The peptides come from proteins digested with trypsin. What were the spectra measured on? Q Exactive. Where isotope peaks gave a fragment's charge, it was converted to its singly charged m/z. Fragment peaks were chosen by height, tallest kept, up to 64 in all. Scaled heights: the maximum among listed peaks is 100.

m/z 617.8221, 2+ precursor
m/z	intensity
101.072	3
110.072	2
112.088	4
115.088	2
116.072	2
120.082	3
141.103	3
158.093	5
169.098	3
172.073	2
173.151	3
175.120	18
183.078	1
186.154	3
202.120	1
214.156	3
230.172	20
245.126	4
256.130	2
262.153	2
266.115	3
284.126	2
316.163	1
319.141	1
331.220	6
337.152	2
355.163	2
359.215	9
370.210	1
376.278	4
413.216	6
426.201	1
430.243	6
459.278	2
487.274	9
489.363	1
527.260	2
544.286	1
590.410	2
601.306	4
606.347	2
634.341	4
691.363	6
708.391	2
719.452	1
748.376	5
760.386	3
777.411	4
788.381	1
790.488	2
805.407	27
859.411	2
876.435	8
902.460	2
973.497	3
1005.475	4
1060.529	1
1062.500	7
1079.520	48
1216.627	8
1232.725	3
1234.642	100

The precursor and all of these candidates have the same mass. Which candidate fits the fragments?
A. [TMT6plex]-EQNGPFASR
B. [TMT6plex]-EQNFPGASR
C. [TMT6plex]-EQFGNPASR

It is C, [TMT6plex]-EQFGNPASR.

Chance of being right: 0.99
Peak identities:
y1	175.120
y2	262.153
y4	430.243
y5	544.286
y6	601.306
y7	748.376
y8	876.435
b1	359.215
b2	487.274
b3	634.341
b4	691.363
b5	805.407
b6	902.460
b7	973.497
b8	1060.529
y1-NH3	158.093
y2-NH3	245.126
y3-NH3	316.163
y4-NH3	413.216
y5-NH3	527.260
y8-NH3	859.411
b5-NH3	788.381
a1	331.220
a2	459.278
a3	606.347
a5	777.411
p	1234.642
internal PAS	256.130
internal FGN	319.141
imm Q	101.072
imm R-NH3	112.088
imm F	120.082
intact tag	230.172